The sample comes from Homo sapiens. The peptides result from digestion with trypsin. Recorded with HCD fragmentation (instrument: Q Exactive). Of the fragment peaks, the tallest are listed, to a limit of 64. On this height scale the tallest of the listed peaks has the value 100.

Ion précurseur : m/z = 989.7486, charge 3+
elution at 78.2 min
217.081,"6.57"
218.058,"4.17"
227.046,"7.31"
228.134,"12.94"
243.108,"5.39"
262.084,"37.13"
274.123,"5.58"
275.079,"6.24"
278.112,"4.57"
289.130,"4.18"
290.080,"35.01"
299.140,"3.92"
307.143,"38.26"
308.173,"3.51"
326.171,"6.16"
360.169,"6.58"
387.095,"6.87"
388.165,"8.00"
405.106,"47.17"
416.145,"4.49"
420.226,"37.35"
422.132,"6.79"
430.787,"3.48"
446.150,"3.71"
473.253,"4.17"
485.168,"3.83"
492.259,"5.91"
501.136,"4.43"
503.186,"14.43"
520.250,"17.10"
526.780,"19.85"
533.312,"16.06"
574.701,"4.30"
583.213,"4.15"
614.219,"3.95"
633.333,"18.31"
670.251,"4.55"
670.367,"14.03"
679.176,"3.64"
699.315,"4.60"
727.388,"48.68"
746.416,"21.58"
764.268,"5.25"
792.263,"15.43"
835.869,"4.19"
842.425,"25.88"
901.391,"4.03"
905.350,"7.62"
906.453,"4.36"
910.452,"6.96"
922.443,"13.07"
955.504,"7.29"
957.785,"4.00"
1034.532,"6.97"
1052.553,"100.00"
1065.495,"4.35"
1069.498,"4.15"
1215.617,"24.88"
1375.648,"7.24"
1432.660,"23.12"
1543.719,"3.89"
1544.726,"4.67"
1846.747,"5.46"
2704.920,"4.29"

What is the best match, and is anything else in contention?
C[Carbamidomethyl]EDC[Carbamidomethyl]GGLLSEGDNQGC[Carbamidomethyl]YPLDGHILC[Carbamidomethyl]K
Confidence: near certain, 99%

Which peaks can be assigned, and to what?
217.081 internal-SE; 218.058 internal-C[Carbamidomethyl]G; 228.134 internal-GGL; 243.108 internal-NQ; 262.084 a2; 274.123 internal-LC[Carbamidomethyl]; 275.079 internal-C[Carbamidomethyl]GG; 289.130 y2-H2O; 290.080 b2; 307.143 y2; 308.173 internal-GHI; 326.171 internal-PLD; 387.095 b3-H2O; 388.165 internal-C[Carbamidomethyl]GGL; 405.106 b3; 420.226 y3; 520.250 internal-PLDGH; 526.780 y9++; 533.312 y4; 633.333 internal-PLDGHI; 670.367 y5; 679.176 b6; 727.388 y6; 764.268 a7; 792.263 b7; 842.425 y7; 905.350 b8; 955.504 y8; 1034.532 y9-H2O; 1052.553 y9; 1215.617 y10; 1375.648 y11; 1432.660 y12

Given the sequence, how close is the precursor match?
The mass error is -2.1 ppm, as the calculated m/z is 989.7507.

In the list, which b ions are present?
b2, b3, b6, b7 and b8.

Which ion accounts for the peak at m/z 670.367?
The peak at m/z 670.367 belongs to y5, i.e. the last 5 residues (HILCK), charge 1+.